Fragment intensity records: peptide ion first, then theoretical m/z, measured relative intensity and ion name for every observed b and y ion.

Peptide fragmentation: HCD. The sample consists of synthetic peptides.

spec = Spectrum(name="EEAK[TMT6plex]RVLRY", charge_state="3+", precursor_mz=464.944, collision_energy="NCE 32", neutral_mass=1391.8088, peaks=[(182.08, 60, "y1"), (259.09, 40, "b2"), (338.18, 17, "y2"), (451.27, 86, "y3"), (471.78, 31, "b6^2"), (528.32, 81, "b7^2"), (550.33, 100, "y4")])

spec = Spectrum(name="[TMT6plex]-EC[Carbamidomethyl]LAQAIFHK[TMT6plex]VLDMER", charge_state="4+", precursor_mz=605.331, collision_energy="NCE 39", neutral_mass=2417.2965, peaks=[(175.12, 26, "y1"), (304.16, 2, "y2"), (359.21, 10, "b1"), (419.57, 16, "y8^3"), (435.20, 43, "y3"), (468.59, 9, "y9^3"), (506.29, 4, "y10^3"), (519.24, 67, "b2"), (529.97, 3, "y11^3"), (550.23, 11, "y4"), (552.98, 7, "b10^3"), (560.32, 42, "y7^2"), (586.00, 3, "b11^3"), (628.85, 70, "y8^2"), (632.33, 67, "b3"), (650.34, 3, "b9^2"), (662.04, 4, "b13^3"), (663.31, 13, "y5"), (702.39, 100, "y9^2"), (703.36, 80, "b4"), (758.93, 31, "y10^2"), (762.38, 17, "y6"), (794.45, 36, "y11^2"), (831.42, 26, "b5"), (858.48, 13, "y12^2"), (894.00, 6, "y13^2"), (902.46, 30, "b6"), (950.54, 1, "y14^2"), (1015.54, 6, "b7"), (1119.64, 1, "y7"), (1162.61, 3, "b8")])

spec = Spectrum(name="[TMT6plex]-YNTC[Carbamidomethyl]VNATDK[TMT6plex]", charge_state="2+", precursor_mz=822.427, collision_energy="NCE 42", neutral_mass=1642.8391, peaks=[(376.28, 100, "y1"), (393.23, 45, "b1"), (491.30, 17, "y2"), (507.28, 38, "b2"), (592.35, 18, "y3"), (608.32, 18, "b3"), (663.39, 13, "y4"), (768.35, 33, "b4"), (777.43, 17, "y5"), (867.42, 11, "b5"), (876.50, 6, "y6"), (981.47, 16, "b6"), (1036.53, 3, "y7"), (1052.50, 5, "b7"), (1137.58, 2, "y8"), (1153.55, 2, "b8"), (1268.58, 5, "b9")])

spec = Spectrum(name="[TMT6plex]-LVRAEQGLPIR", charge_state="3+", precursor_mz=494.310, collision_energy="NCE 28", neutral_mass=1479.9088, peaks=[(175.12, 84, "y1"), (193.13, 5, "y3^2"), (288.20, 3, "y2"), (299.72, 16, "b3^2"), (343.25, 5, "b1"), (385.26, 24, "y3"), (399.76, 38, "b5^2"), (442.32, 7, "b2"), (463.78, 9, "b6^2"), (492.30, 24, "b7^2"), (498.34, 5, "y4"), (548.84, 100, "b8^2"), (555.36, 24, "y5"), (569.84, 8, "y10^2"), (597.36, 38, "b9^2"), (653.91, 88, "b10^2"), (683.42, 20, "y6"), (883.50, 5, "y8")])

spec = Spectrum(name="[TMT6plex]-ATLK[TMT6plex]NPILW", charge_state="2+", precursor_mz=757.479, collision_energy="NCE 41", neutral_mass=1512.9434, peaks=[(205.10, 6, "y1"), (301.21, 12, "b1"), (318.18, 5, "y2"), (402.26, 15, "b2"), (436.80, 19, "b4^2"), (493.82, 100, "b5^2"), (515.34, 11, "b3"), (542.35, 33, "b6^2"), (598.89, 20, "b7^2"), (655.43, 3, "b8^2"), (872.60, 3, "b4"), (986.64, 7, "b5")])

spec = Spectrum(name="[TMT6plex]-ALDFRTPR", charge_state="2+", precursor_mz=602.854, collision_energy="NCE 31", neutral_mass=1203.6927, peaks=[(175.12, 23, "y1"), (272.17, 13, "y2"), (301.21, 10, "b1"), (373.22, 7, "y3"), (414.29, 7, "b2"), (416.75, 4, "b5^2"), (452.75, 1, "y7^2"), (467.27, 5, "b6^2"), (515.80, 9, "b7^2"), (529.32, 100, "y4"), (676.39, 60, "y5"), (791.42, 5, "y6"), (832.49, 5, "b5"), (904.50, 4, "y7"), (933.54, 3, "b6")])

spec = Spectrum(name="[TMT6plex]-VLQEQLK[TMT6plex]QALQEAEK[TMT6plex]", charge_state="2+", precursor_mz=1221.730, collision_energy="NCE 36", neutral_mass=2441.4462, peaks=[(329.24, 66, "b1"), (376.28, 100, "y1"), (442.32, 57, "b2"), (505.32, 40, "y2"), (570.38, 54, "b3"), (576.36, 84, "y3"), (699.42, 54, "b4"), (705.40, 44, "y4"), (827.48, 40, "b5"), (833.46, 40, "y5"), (869.53, 27, "b11^2"), (934.06, 34, "b12^2"), (940.57, 26, "b6"), (946.54, 29, "y6"), (969.57, 34, "b13^2"), (1001.07, 32, "y13^2"), (1017.58, 56, "y7"), (1057.61, 67, "y14^2"), (1145.64, 39, "y8"), (1297.82, 65, "b7"), (1502.89, 35, "y9")])

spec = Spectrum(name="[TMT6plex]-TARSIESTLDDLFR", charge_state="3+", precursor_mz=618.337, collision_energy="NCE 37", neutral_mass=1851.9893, peaks=[(175.12, 50, "y1"), (279.68, 15, "b3^2"), (322.19, 6, "y2"), (323.20, 7, "b4^2"), (331.22, 2, "b1"), (379.74, 2, "b5^2"), (402.26, 5, "b2"), (435.27, 69, "y3"), (444.26, 21, "b6^2"), (487.78, 6, "b7^2"), (538.30, 11, "b8^2"), (550.30, 38, "y4"), (594.84, 8, "b9^2"), (652.36, 42, "b10^2"), (665.33, 17, "y5"), (709.87, 100, "b11^2"), (766.41, 12, "b12^2"), (778.41, 8, "y6"), (839.95, 6, "b13^2"), (879.46, 7, "y7"), (966.49, 12, "y8"), (1095.53, 5, "y9"), (1208.62, 1, "y10"), (1295.65, 2, "y11")])

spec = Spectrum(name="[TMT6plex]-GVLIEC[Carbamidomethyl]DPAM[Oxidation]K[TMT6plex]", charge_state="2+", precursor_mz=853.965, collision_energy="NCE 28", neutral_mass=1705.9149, peaks=[(287.19, 8, "b1"), (376.28, 18, "y1"), (386.26, 27, "b2"), (499.34, 32, "b3"), (523.31, 5, "y2"), (594.35, 1, "y3"), (612.43, 31, "b4"), (691.40, 92, "y4"), (741.47, 24, "b5"), (806.43, 5, "y5"), (901.50, 7, "b6"), (966.46, 8, "y6"), (1016.53, 100, "b7"), (1095.50, 10, "y7"), (1113.58, 1, "b8"), (1184.62, 4, "b9"), (1208.59, 5, "y8"), (1331.65, 2, "b10")])

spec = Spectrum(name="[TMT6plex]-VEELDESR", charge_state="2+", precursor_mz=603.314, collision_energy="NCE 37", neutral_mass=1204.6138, peaks=[(175.12, 49, "y1"), (262.15, 93, "y2"), (329.24, 23, "b1"), (391.19, 76, "y3"), (458.28, 23, "b2"), (506.22, 4, "y4"), (587.32, 43, "b3"), (619.30, 17, "y5"), (700.41, 18, "b4"), (748.35, 14, "y6"), (815.43, 100, "b5"), (877.39, 23, "y7"), (944.48, 37, "b6")])

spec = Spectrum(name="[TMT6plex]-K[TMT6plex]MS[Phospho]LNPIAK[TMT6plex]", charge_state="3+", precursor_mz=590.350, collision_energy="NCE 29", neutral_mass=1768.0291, peaks=[(294.22, 6, "b1^2"), (329.23, 6, "y4^2"), (359.74, 4, "b2^2"), (376.28, 17, "y1"), (386.25, 1, "y5^2"), (443.24, 6, "b3^2"), (447.31, 18, "y2"), (499.78, 4, "b4^2"), (526.29, 3, "y7^2"), (556.80, 100, "b5^2"), (560.40, 3, "y3"), (605.33, 3, "b6^2"), (657.45, 59, "y4"), (661.87, 7, "b7^2"), (697.39, 2, "b8^2"), (771.49, 7, "y5"), (884.58, 5, "y6"), (1112.59, 2, "b5")])